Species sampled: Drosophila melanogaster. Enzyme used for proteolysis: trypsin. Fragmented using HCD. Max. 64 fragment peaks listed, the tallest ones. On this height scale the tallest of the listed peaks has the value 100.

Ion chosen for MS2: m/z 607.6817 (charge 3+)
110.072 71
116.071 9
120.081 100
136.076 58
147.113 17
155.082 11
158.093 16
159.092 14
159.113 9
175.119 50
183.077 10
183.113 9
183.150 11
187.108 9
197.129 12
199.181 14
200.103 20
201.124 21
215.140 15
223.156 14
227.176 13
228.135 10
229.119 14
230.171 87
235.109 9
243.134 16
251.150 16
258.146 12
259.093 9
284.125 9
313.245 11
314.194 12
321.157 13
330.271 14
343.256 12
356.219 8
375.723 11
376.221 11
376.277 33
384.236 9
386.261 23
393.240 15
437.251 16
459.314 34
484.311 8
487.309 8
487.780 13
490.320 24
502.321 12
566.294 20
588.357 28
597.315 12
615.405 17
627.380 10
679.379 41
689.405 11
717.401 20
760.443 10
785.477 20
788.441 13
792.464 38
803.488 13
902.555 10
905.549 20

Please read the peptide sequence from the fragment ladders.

Taking the precursor at m/z 607.6817 with its charge of 3+, we get a neutral mass of 1820.023 Da.

Reading the y ions from the C-terminus, with water plus a proton (19.018) as the start:
y1 175.119: +156.101 = R
y3 437.251: +262.132 = a mass that would fit V + Y
y4 566.294: +129.043 = E
y5 679.379: +113.085 = L/I
y6 792.464: +113.085 = L/I
y7 905.549: +113.085 = L/I
Mass difference, last y ion to MH+: 915.48 = unidentified residues

Beginning at a proton (1.007), read the b ions from the N-terminus:
b2 459.314: +458.307 = a mass that would fit K(+229.16) + T
b3 588.357: +129.043 = E
b4 717.401: +129.044 = E
b5 788.441: +71.040 = A

Across the two ladders, b 788.441 to the complement of y 905.549: 128.05 = Q

These steps get as far as <458.307>EEAQLLLE<262.132>R, leaving the gaps open. I and L are not distinguished.

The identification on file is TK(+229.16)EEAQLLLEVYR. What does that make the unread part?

TK(+229.16) accounts for the 458.307 gap (calc. 458.306).
VY accounts for the 262.132 gap (calc. 262.132).
The peptide's calculated mass is 1820.025 Da.

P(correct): 0.99
Peak annotations: 230.171 is tag ion; 136.076 is immonium Y; 175.119 is y1; 679.379 is y5; 792.464 is y6; 459.314 is b2; 588.357 is b3; 717.401 is b4; 905.549 is y7; 566.294 is y4; 437.251 is y3; 158.093 is y1-NH3; 321.157 is y2-NH3; 788.441 is b5; 689.405 is a4; 760.443 is a5; 356.219 is int LLE